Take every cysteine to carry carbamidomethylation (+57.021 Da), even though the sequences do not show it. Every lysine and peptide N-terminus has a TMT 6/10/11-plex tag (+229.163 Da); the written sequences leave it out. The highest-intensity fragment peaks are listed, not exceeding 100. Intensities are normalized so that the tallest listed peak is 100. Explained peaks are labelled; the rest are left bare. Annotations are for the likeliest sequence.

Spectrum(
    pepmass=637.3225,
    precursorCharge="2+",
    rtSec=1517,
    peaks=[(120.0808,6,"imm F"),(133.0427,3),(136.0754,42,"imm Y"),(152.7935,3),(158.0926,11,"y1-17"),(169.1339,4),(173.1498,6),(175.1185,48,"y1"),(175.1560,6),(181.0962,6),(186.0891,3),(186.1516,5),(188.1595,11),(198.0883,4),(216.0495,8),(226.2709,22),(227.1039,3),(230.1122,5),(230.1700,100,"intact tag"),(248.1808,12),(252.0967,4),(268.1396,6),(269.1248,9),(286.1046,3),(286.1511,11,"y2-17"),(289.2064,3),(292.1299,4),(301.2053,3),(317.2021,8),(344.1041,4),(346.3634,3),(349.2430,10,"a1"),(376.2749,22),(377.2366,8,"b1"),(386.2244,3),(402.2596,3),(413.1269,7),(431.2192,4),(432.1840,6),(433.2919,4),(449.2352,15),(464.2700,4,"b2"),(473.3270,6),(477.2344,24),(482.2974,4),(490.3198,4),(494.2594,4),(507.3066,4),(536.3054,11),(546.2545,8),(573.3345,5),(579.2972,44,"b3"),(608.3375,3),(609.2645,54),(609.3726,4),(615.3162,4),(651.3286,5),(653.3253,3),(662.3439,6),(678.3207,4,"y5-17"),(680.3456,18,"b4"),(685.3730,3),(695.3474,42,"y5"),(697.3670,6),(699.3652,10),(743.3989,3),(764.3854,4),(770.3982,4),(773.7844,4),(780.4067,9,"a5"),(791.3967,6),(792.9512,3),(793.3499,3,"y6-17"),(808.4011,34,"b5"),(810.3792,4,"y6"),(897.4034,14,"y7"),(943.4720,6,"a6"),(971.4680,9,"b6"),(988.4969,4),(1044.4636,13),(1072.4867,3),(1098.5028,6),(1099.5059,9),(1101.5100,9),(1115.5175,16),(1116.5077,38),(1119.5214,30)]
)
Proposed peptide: FSDTQYQR
ID confidence: high, 99%
Modified residues: only the fixed ones | Chemical formula: C53[13C]4H85N14[15N]O18 | Monoisotopic mass: 1272.6302 Da | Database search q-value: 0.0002 | Order not fixed by the main ion series: none

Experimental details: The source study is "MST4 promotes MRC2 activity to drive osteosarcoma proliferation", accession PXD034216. The sample was prepared from Homo sapiens. Experimental condition: strain: SaOS-2; material: osteosarcoma cells; tmt mix: MST4 overexpression and empty vector control, three replicates each. Proteins were cut into peptides with trypsin. Fragmentation was carried out by HCD, with Orbitrap Fusion as the instrument.